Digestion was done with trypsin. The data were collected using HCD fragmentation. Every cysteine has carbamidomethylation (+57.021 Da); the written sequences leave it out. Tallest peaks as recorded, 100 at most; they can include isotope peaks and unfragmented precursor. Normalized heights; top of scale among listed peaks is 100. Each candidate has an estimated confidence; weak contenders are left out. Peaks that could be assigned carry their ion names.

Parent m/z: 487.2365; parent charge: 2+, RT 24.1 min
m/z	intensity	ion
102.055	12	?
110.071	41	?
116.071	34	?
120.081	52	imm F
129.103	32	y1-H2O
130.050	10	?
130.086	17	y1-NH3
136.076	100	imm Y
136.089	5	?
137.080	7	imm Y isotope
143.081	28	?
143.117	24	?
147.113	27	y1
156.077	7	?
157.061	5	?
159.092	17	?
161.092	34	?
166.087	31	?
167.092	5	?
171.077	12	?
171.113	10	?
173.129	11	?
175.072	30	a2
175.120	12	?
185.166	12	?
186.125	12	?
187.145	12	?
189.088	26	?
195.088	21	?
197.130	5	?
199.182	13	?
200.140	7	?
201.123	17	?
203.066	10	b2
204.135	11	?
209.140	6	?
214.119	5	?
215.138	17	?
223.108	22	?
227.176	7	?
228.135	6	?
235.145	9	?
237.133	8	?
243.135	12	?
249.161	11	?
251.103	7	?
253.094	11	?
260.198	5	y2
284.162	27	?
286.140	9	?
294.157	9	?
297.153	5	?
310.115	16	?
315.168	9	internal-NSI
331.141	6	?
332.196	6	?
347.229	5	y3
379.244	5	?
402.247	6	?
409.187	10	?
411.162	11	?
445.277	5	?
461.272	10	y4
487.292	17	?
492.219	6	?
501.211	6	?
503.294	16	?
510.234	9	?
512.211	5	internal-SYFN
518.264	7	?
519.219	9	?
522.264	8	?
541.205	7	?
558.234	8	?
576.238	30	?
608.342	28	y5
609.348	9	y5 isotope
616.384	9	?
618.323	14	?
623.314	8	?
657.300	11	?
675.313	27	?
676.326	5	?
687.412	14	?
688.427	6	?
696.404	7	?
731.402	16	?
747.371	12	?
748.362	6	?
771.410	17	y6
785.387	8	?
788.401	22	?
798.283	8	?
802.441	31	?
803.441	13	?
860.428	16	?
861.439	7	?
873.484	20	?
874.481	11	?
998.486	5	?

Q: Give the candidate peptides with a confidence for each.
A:
1) DSYFNSIK	0.99

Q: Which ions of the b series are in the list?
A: b2.